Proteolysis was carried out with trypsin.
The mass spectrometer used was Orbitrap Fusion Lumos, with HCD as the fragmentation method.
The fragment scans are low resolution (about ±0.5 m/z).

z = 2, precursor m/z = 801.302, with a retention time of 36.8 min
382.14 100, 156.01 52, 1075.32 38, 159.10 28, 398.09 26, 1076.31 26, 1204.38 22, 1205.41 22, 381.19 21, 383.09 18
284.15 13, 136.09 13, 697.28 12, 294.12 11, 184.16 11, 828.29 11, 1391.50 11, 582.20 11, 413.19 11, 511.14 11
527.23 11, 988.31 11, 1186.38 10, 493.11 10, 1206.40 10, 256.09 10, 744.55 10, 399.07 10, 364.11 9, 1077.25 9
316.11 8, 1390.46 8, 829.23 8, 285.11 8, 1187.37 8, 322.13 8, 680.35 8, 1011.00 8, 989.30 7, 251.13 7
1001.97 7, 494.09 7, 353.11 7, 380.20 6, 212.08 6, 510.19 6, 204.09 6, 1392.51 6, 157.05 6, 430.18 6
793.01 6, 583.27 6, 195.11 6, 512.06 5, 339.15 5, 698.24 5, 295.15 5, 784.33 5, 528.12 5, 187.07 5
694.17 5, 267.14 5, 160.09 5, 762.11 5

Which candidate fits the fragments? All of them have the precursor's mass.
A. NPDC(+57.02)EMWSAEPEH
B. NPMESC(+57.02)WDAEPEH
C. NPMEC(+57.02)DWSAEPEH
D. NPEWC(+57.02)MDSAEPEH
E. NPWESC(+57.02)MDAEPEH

E (NPWESC(+57.02)MDAEPEH). Matching b and y ions: 9 for A, 9 for B, 8 for C, 11 for D and 15 for E.

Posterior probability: 99%
Ions assigned: 156.01 (y1), 285.11 (y2), 382.14 (y3), 511.14 (y4), 582.20 (y5), 697.28 (y6), 828.29 (y7), 988.31 (y8), 1075.32 (y9), 1204.38 (y10), 1390.46 (y11), 744.55 (y12^2), 212.08 (b2), 398.09 (b3), 527.23 (b4), 267.14 (y2-H2O), 364.11 (y3-H2O), 493.11 (y4-H2O), 1186.38 (y10-H2O), 195.11 (b2-NH3), 380.20 (b3-H2O), 381.19 (b3-NH3), 510.19 (b4-NH3), 184.16 (a2), 159.10 (Imm-W), 383.09 (y3 iso1), 399.07 (b3 iso1), 583.27 (y5 iso1), 698.24 (y6 iso1), 989.30 (y8 iso1), 1076.31 (y9 iso1), 1187.37 (y10-H2O iso1)